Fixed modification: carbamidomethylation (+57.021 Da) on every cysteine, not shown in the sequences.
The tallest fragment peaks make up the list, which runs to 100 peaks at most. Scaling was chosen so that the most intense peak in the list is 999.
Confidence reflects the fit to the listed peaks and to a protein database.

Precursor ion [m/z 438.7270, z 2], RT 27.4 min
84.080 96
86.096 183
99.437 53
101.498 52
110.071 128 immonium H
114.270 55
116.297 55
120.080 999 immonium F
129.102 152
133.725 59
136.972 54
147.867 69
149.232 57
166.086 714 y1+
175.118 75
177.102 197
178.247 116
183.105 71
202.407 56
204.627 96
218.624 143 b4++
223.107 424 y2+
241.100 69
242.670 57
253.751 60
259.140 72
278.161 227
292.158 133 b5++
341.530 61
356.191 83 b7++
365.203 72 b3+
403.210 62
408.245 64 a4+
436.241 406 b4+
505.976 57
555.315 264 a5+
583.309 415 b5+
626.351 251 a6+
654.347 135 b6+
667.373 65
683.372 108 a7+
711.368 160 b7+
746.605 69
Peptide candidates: {"RHAAFAGF": "95%"}
Formula: C41H57N13O9; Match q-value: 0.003; Cleavage: one end was not made by the enzyme; Residues whose order the peaks leave open: R1-A3

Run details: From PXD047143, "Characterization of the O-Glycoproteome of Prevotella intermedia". Source organism: Prevotella intermedia ATCC 25611 = DSM 20706. Sample details: strain: ATCC 25611. Digestion protease: trypsin. Instrument of acquisition: Orbitrap Fusion Lumos.